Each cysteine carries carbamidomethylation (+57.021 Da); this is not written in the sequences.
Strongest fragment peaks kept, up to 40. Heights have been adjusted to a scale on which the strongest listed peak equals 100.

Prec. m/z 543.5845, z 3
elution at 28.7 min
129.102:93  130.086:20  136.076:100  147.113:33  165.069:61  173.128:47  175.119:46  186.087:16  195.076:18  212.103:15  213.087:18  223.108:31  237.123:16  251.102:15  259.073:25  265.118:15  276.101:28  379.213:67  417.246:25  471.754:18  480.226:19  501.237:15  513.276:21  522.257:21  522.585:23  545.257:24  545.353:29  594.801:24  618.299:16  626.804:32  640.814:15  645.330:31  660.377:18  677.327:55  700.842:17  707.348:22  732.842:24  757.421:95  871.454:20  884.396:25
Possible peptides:
#1 M(+15.99)QTYM(+15.99)ANPDKIER [0.99]
Modified residues: oxidation on M1 and oxidation on M5 | Chemical formula: C67H109N19O24S2 | Bonds covered: 6 of 12 | Observed mass: 1627.732 Da | Order not shown by the fragments: M1-Q2, Y4-M5, A6-N7, P8-K10, I11-E12
Labelled peaks: immonium Y (136.08) | y6 (757.42) | y6++ (379.21) | y11++ (677.33) | y1 (175.12) | y10++ (626.80) | y11-CH4SO++ (645.33) | b2 (276.10) | y3 (417.25) | b2-NH3 (259.07) | y10-CH4SO++ (594.80) | y12-NH3++ (732.84) | PD internal (213.09) | y8++ (471.75) | AN internal (186.09) | TY-CO internal (237.12) | TY internal (265.12) | b2-CH4SO (212.10)

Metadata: Digestion enzyme: trypsin.